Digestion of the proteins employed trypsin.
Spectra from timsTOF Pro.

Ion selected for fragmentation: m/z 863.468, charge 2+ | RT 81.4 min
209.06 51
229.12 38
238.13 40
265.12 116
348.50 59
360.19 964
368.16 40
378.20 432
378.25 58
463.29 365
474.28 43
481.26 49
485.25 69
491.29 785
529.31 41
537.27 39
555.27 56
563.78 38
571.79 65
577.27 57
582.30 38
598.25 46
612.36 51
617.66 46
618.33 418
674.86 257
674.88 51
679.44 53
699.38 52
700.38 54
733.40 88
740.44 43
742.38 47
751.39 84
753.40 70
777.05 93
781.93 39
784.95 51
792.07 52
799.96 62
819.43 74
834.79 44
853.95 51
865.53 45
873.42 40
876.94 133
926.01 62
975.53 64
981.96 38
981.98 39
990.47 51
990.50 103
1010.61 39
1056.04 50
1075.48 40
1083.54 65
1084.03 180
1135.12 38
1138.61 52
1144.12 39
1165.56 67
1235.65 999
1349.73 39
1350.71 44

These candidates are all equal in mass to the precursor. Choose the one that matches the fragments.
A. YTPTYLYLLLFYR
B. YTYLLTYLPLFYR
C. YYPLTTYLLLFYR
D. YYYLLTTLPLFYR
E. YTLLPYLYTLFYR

E.

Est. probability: 99%
Peak assignments: {"y3": 485.25, "y5": 699.38, "y7": 975.53, "y8": 1138.61, "y9": 1235.65, "y9++": 618.33, "y10++": 674.86, "y12++": 781.93, "b2": 265.12, "b3": 378.20, "b4": 491.29, "b6": 751.39, "b3-H2O": 360.19, "b6-H2O": 733.40, "a4": 463.29}